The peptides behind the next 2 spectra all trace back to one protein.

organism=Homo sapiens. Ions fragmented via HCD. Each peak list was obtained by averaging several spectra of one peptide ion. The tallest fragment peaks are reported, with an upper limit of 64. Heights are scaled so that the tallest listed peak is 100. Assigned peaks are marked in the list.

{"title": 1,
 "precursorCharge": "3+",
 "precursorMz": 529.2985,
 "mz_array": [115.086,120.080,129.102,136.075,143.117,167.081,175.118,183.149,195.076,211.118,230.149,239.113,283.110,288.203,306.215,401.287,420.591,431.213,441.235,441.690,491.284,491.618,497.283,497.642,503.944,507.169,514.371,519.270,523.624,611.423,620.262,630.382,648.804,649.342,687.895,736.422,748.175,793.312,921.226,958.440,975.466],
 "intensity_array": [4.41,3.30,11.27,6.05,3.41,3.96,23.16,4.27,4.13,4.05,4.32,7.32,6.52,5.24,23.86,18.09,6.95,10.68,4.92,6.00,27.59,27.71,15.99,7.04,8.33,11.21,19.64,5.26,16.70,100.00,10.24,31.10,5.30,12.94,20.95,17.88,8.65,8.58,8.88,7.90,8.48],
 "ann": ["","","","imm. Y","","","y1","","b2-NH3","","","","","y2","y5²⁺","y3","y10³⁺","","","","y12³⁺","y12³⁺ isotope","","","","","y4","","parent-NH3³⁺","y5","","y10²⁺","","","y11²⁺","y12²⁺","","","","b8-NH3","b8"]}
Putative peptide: NPDYRSNKPIILR
Match confidence: almost certain
Alternative assignments: -

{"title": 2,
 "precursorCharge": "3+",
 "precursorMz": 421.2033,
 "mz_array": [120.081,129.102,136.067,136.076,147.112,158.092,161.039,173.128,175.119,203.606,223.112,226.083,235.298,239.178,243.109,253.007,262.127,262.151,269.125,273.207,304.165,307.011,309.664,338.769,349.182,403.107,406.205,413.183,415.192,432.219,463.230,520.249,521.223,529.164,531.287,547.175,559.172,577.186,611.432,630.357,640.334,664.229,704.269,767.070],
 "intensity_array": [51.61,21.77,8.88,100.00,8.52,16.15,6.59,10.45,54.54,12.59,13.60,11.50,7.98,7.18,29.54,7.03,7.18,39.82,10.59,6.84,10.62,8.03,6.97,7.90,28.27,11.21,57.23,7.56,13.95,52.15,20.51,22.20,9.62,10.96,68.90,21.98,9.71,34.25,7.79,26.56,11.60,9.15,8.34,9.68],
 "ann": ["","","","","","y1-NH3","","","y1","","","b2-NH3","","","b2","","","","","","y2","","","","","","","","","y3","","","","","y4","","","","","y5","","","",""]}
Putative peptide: NQC[Carbamidomethyl]TQVVQER
Match confidence: almost certain
Alternative assignments: -

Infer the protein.
Desmoplakin (DSP, P15924).